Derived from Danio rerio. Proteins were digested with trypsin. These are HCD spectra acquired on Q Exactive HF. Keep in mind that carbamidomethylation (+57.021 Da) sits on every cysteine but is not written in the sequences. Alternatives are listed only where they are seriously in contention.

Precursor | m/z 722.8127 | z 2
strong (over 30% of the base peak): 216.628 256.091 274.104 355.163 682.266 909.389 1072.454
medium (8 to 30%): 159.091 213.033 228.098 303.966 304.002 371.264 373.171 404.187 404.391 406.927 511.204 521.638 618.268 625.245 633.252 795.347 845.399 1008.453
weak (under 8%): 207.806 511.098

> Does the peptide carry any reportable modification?
Yes. What should be reported: oxidation on M11.

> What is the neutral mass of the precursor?
From (m/z − 1.00728) × 2 we get 1443.611 Da.

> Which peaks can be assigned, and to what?
682.266 (y6+); 1072.454 (y9+); 274.104 (b3+); 256.091 (b3-H2O+); 909.389 (y8+); 355.163 (b4-H2O+); 795.347 (y7+); 618.268 (y6-CH4SO+); 1008.453 (y9-CH4SO+); 845.399 (y8-CH4SO+); 511.204 (y4+); 373.171 (b4+); 633.252 (b6-NH3+); 625.245 (y5+)

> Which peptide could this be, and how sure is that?
DGTVYNIGNCM[+15.9949]GK, 0.99

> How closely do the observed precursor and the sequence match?
The m/z calculates to 722.8134, so the error is -1.0 ppm.

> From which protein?
Retinoid isomerohydrolase (rpe65a, Q6PBW5), residues 186 to 198.

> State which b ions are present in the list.
b3 and b4.